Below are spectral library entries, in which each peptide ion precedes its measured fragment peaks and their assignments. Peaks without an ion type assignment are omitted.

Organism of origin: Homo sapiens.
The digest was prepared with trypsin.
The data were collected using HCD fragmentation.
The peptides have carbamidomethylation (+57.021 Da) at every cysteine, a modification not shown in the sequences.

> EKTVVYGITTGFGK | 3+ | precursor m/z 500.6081
120.081  12 <Imm-F>;
129.102  17 <y(1)-H2O>;
130.086  5 <y(1)-NH3>;
136.076  60 <Imm-Y>;
147.113  5 <y(1)>;
173.128  5 <internal-TV-CO>;
186.124  5 <y(2)-H2O>;
201.123  7 <internal-TV>;
203.103  5 <internal-TT>;
204.134  23 <y(2)>;
240.134  13 <b(2)-H2O>;
258.145  10 <b(2)>;
300.191  5 <internal-TVV>;
305.664  5 <y(6)^2>;
351.203  14 <y(3)>;
408.224  39 <y(4)>;
440.251  11 <b(4)-H2O>;
458.262  6 <b(4)>;
509.272  41 <y(5)>;
539.320  14 <b(5)-H2O>;
592.307  6 <y(6)-H2O>;
610.319  100 <y(6)>;
723.404  11 <y(7)>;
759.403  15 <b(7)-H2O>;
762.414  5 <y(8)-H2O>;
777.414  18 <b(7)>;
780.425  38 <y(8)>;
943.485  8 <y(9)>
Conf.: 0.95